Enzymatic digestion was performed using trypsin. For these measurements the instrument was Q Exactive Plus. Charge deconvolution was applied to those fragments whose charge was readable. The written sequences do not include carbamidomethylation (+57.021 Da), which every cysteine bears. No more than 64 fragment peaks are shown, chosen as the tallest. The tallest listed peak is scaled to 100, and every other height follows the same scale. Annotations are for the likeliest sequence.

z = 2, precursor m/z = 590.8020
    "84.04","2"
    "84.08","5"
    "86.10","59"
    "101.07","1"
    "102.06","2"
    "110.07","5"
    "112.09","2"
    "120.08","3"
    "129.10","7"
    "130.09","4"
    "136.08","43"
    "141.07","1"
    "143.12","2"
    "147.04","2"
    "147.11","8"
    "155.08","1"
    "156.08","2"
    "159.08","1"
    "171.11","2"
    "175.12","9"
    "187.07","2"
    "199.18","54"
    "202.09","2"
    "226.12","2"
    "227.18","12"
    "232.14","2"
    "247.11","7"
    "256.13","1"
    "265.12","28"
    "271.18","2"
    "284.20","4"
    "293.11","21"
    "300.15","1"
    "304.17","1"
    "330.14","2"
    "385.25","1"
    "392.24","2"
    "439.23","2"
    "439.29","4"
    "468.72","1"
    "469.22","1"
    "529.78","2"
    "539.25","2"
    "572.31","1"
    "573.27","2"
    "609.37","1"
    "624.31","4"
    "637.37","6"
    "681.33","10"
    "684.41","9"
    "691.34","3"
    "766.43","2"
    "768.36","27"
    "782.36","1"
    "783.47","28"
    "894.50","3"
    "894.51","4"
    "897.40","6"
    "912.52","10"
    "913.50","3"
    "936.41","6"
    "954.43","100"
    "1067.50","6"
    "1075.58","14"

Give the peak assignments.
175.12 -> y1 +R, 439.23 -> y3 +TY, 624.31 -> y5 +GQ, 681.33 -> y6 +G, 768.36 -> y7 +S, 897.40 -> y8 +E, 954.43 -> y9 +G, 227.18 -> b2 +LI, 284.20 -> b3 +G, 936.41 -> y9-H2O, 468.72 -> y9-H2O 2+, 199.18 -> a2, 143.12 -> int(IG-CO), 159.08 -> int(GE-CO), 171.11 -> int(IG), 187.07 -> int(GE), 247.11 -> int(TY-H2O), 265.12 -> int(TY), 300.15 -> int(IGE), 330.14 -> int(SGGQ), 84.04 -> imm. E-H2O, 86.10 -> imm. L/I, 101.07 -> imm. Q, 102.06 -> imm. E, 112.09 -> imm. R-NH3, 136.08 -> imm. Y, 469.22 -> y9-H2O 2+ isotope

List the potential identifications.
LIGESGGQTYR
Reliability: 99%

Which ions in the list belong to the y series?
y1, y3, y5, y6, y7, y8 and y9.